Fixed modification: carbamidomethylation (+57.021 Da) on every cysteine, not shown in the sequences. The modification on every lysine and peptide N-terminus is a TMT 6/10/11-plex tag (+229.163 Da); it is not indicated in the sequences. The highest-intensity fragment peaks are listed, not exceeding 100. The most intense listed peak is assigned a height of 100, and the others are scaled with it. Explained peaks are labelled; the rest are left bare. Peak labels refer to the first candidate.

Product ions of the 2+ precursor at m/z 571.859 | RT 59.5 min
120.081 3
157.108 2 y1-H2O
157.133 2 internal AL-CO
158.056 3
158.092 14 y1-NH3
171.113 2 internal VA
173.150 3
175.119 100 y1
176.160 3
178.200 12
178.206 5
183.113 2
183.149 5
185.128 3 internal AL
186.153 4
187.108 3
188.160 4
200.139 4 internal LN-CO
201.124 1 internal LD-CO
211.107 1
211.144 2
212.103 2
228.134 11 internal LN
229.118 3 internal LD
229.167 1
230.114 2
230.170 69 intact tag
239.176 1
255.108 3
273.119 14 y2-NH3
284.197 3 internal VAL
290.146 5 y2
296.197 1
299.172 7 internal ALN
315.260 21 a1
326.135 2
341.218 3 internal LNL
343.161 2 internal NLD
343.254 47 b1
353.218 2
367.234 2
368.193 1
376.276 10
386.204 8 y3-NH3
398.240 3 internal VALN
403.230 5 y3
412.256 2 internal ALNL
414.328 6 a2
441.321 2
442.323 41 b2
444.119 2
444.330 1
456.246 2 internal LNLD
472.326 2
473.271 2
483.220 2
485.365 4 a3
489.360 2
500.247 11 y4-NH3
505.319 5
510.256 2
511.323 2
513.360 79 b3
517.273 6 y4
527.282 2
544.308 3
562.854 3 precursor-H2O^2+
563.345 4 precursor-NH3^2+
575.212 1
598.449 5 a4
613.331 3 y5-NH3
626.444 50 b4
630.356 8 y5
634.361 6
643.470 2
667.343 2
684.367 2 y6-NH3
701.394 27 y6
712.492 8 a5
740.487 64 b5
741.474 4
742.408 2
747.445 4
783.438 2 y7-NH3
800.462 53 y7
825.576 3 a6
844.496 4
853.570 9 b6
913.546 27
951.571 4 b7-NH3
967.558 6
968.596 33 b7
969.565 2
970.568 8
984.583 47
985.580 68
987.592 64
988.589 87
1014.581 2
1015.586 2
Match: LVALNLDR
How sure: 99%
Alternative assignments: -
Modifications: only the fixed ones | Chemical formula: C48[13C]4H92N13[15N]O14 | Monoisotopic mass: 1141.7022 Da | Intensity explained: 63% | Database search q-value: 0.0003

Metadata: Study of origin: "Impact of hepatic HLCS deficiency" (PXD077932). The sample material stems from Mus musculus. The sample: run type: fraction series; material: liver; genotype: Hlcs floxed; time: 24 h fasted; tmt mix: eGFP-injected control and iCre-injected Hlcs liver knockout; fraction: 10. Protein cleavage by trypsin. Spectra were acquired by HCD fragmentation; the instrument was Orbitrap Fusion Lumos.